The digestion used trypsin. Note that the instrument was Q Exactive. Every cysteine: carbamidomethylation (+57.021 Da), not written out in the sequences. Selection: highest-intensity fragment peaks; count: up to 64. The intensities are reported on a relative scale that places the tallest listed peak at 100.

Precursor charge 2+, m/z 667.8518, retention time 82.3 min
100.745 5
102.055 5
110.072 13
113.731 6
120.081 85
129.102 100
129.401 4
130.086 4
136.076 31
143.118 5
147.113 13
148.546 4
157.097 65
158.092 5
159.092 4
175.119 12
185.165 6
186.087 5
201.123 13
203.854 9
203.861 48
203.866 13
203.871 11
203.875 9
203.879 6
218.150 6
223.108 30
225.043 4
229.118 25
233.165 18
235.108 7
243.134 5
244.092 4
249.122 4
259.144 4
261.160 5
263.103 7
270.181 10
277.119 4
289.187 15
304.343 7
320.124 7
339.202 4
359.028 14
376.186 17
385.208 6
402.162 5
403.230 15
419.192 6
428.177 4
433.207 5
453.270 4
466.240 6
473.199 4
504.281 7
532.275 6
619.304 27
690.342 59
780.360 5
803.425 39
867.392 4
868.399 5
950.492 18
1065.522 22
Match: GVLDFLASENAAK - very high, 99%
Calculated monoisotopic mass: 1333.6878 Da
Precursor mass error: +0.9 ppm
Matched intensity: 66%
Bond coverage: 11 of 12
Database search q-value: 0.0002
Neutral mass: 1333.689 Da
Residues whose order the peaks leave open: G1-V2
Fragment annotation: imm. E at 102.055, imm. F at 120.081, a2 at 129.102, y1-17 at 130.086, y1 at 147.113, b2 at 157.097, int. NA-28 at 158.092, int. NA at 186.087, y2-17 at 201.123, y2 at 218.150, int. LD at 229.118, int. FL-28 at 233.165, int. DF-28 at 235.108, int. EN at 244.092, int. FL at 261.160, int. DF at 263.103, b3 at 270.181, y3 at 289.187, int. LDF at 376.186, b4 at 385.208, int. ASEN at 402.162, y4 at 403.230, a5 at 504.281, b5 at 532.275, y6 at 619.304, y7 at 690.342, b8 at 803.425, y9 at 950.492, y10 at 1065.522